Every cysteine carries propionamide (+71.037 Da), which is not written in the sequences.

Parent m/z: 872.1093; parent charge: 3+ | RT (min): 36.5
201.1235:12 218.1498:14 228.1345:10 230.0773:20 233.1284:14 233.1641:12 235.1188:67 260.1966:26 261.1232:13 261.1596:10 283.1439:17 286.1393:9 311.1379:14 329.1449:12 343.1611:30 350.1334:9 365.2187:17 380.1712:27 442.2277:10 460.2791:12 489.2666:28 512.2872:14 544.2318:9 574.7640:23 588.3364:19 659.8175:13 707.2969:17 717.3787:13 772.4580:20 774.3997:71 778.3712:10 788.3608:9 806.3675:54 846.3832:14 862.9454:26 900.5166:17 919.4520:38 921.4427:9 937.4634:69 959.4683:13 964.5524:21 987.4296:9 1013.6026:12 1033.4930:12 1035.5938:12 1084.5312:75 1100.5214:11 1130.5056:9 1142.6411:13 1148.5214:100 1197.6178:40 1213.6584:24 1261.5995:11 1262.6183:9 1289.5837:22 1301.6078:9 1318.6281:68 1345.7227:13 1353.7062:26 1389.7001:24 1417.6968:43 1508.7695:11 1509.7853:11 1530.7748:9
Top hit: EREEYVLNDIGVIFYGEVNDIK [99%]
PTMs: none; Cleavages seen: 16 of 21; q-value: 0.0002; From protein: Coagulation factor XIII A chain (F13A1, P00488); Protein's organism: Homo sapiens; Observed mass: 2613.306 Da
Labelled peaks:
| m/z | ion |
|---|---|
| 228.1345 | internal LN |
| 230.0773 | internal ND |
| 233.1641 | internal IF-CO |
| 260.1966 | y2 |
| 261.1596 | internal IF |
| 283.1439 | internal FY-CO |
| 286.1393 | internal DIG |
| 311.1379 | internal FY |
| 329.1449 | internal VND |
| 343.1611 | internal LND |
| 350.1334 | internal YGE |
| 442.2277 | internal VLND |
| 489.2666 | y4 |
| 544.2318 | b4 |
| 574.7640 | b9++ |
| 588.3364 | y5 |
| 659.8175 | b11++ |
| 707.2969 | b5 |
| 717.3787 | y6 |
| 774.3997 | y7 |
| 778.3712 | a6 |
| 788.3608 | b6-H2O |
| 806.3675 | b6 |
| 919.4520 | b7 |
| 937.4634 | y8 |
| 1033.4930 | b8 |
| 1084.5312 | y9 |
| 1130.5056 | b9-H2O |
| 1148.5214 | b9 |
| 1197.6178 | y10 |
| 1261.5995 | b10 |
| 1301.6078 | b11-NH3 |
| 1318.6281 | b11 |
| 1353.7062 | y12 |
| 1389.7001 | a12 |
| 1417.6968 | b12 |
| 1530.7748 | b13 |

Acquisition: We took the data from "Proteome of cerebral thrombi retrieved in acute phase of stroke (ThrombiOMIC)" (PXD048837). The sample material stems from Homo sapiens. The sample: material: cerebral thrombus; clinical group: acute ischemic stroke with large vessel occlusion; treatment: mechanical thrombectomy; extract: gel portion 130-40 kDa, in-gel tryptic digest. The protein sample was treated with trypsin for digestion. MS instrument: Q Exactive | fragmentation: HCD.